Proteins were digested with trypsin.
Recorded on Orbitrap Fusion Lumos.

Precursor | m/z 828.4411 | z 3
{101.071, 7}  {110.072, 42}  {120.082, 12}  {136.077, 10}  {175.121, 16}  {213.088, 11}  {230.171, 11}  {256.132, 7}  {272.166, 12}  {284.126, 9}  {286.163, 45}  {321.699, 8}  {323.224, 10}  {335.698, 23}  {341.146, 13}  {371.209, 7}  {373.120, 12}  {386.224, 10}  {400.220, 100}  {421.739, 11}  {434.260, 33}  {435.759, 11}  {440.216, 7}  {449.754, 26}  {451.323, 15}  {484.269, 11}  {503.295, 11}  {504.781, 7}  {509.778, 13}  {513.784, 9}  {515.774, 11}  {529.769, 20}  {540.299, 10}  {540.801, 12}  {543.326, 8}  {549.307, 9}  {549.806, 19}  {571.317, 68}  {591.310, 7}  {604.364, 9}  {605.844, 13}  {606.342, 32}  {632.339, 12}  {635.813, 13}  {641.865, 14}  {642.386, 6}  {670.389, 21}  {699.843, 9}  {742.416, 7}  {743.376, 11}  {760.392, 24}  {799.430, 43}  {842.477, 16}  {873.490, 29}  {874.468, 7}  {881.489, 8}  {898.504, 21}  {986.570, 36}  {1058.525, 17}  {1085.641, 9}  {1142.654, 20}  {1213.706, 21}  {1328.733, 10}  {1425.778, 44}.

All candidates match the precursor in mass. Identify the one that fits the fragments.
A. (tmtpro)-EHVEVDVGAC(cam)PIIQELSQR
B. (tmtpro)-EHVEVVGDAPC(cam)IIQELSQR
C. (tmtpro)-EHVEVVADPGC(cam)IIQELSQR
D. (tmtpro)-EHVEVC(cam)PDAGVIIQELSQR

Candidate D.

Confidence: 99%
Assignments: 400.220: b4++, 571.317: b2, 286.163: b2++, 1425.778: y13, 799.430: b4, 110.072: Imm-H, 986.570: y8, 434.260: b1, 873.490: y7, 449.754: b5++, 760.392: y6, 335.698: b3++, 898.504: b5, 1213.706: y11, 670.389: b3, 529.769: b6++, 1142.654: y10, 1058.525: b6, 175.121: y1, 635.813: b8++, 341.146: internal PDAG, 373.120: internal C(cam)PD, 632.339: y5, 503.295: y4, 743.376: y6-NH3, 213.088: internal PD, 1328.733: y12, 699.843: b10++, 284.126: internal PDA, 1085.641: y9, 543.326: y9++, 440.216: internal PDAGV, 101.071: Imm-Q, 642.386: a3